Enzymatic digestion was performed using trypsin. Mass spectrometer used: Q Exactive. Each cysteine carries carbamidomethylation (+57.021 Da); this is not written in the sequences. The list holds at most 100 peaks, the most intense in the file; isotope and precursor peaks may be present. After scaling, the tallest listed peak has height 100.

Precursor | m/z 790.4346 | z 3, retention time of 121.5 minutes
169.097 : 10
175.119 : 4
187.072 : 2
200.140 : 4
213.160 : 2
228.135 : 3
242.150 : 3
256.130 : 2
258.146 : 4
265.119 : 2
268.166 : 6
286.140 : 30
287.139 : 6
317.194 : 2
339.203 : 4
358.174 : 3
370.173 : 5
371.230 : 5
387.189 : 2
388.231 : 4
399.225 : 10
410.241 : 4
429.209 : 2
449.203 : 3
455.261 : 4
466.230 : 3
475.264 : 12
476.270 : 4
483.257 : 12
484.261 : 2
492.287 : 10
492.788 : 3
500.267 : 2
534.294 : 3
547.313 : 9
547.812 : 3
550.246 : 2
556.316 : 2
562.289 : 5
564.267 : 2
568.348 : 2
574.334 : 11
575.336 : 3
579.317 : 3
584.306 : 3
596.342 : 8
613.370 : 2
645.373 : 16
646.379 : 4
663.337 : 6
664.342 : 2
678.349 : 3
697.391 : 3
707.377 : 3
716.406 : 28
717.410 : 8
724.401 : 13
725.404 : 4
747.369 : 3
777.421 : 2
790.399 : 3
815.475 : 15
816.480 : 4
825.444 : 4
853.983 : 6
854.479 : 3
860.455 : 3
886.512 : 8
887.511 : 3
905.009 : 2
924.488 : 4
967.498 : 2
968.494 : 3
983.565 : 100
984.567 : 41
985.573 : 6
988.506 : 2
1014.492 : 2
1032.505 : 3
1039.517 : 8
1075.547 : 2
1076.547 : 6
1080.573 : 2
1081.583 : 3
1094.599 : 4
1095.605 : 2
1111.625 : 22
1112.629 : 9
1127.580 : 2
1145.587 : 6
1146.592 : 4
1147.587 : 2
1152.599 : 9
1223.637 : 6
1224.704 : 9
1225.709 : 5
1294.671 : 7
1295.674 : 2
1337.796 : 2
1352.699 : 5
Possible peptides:
#1 ADVIYTPASNLLQPAVAAVSAAAR: 99%
Modified residues: none
Elemental formula: C105H173N29O33
Theoretical neutral mass: 2368.2751 Da
Intensity explained: 78%
Bonds covered: 18 of 23
Neutral mass: 2368.282 Da
Order not fixed by the main ion series: A1-D2, P7-N10
Fragment matches:
169.10: int(PA)
175.12: y1
187.07: b2
200.14: int(NL-CO)
213.16: int(VI)
228.14: int(NL)
242.15: int(LQ)
256.13: int(PAS)
258.15: a3
265.12: int(YT)
268.17: int(PAV)
286.14: b3
317.19: y3
339.20: int(LQP)
370.17: int(PASN)
371.23: a4
388.23: y4
399.23: b4
410.24: int(LQPA)
475.26: y5
483.26: int(PASNL)
484.26: int(PASNL) isotope
492.29: y11 2+
492.79: y11 2+ isotope
534.29: a5
547.31: y12-H2O 2+
547.81: y12-H2O 2+ isotope
556.32: y12 2+
562.29: b5
574.33: y6
575.34: y6 isotope
596.34: int(PASNLL)
645.37: y7
646.38: y7 isotope
663.34: b6
664.34: b6 isotope
716.41: y8
717.41: y8 isotope
815.48: y9
816.48: y9 isotope
853.98: y18 2+
854.48: y18 2+ isotope
886.51: y10
887.51: y10 isotope
983.57: y11
984.57: y11 isotope
985.57: y11 2nd isotope
1014.49: b10-H2O
1032.51: b10
1094.60: y12-NH3
1095.61: y12-NH3 isotope
1111.63: y12
1112.63: y12 isotope
1127.58: b11-H2O
1145.59: b11
1146.59: b11 isotope
1147.59: b11 2nd isotope
1224.70: y13
1225.71: y13 isotope
1337.80: y14
Apparently also in the isolation window: SAQAALDFVMASIEK/2 at m/z 790.90, with b4 358.17, b5 429.21, y4 476.27, y6 678.35, y7 777.42, y8 924.49, y9 1039.52, y10 1152.60, y11 1223.64, y12 1294.67